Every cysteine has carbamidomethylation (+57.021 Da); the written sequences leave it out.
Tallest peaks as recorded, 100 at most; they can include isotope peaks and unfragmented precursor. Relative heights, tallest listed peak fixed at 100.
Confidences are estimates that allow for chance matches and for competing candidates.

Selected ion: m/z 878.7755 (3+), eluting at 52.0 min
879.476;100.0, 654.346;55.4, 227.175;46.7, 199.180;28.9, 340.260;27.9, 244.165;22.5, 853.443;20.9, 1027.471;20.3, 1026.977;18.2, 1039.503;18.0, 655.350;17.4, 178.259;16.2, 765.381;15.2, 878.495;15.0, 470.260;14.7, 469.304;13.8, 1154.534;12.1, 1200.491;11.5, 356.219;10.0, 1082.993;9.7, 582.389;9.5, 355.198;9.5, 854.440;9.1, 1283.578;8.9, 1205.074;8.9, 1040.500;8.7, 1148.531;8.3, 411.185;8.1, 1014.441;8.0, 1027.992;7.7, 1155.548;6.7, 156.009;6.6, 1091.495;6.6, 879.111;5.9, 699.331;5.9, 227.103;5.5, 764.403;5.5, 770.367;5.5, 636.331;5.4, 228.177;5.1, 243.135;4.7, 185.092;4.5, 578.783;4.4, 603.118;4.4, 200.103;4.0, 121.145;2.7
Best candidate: LLLLEPEKQESAEDGEAQPSPEPK
Confidence in the match: strong
Mods: none
Chemical formula: C114H184N28O43
Theoretical neutral mass: 2633.3072 Da
Explained intensity: 67%
Bonds covered: 11 of 23
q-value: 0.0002
Source protein: Protamine-3 (Prm3, Q62100)
Residues: 74-97
Taxon: Mus musculus
Measured neutral mass: 2633.305 Da
Order taken from the database: P6-A12, G15-E16, A17-Q18, P19-S20, P21-E22, P23-K24
Identified fragments: y2 (244.17) | y4 (470.26) | y6 (654.35) | y8 (853.44) | y10 (1039.50) | y11 (1154.53) | y12 (1283.58) | y19^2 (1026.98) | y20^2 (1091.50) | b2 (227.18) | b3 (340.26) | b5 (582.39) | y3-H2O (355.20) | y6-H2O (636.33) | y7-H2O (764.40) | y7-NH3 (765.38) | a2 (199.18) | internal-PS (185.09) | internal-AQ (200.10) | internal-EP (227.10) | internal-LE (243.14) | internal-LLE (356.22) | internal-PSPE (411.19) | internal-LLLE (469.30) | internal-PEKQES (699.33) | b2 M+1 (228.18) | y6 M+1 (655.35) | y8 M+1 (854.44) | y19^2 M+1 (1027.47) | y10 M+1 (1040.50)

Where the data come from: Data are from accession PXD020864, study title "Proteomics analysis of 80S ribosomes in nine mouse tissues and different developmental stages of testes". Taxonomy: Mus musculus. Conditions of this sample: material: testis; time: adult; extract: 80S ribosome (monosome) proteins. Proteolytic enzyme: trypsin. Instrument used: Orbitrap Fusion Lumos. Fragmentation used: HCD.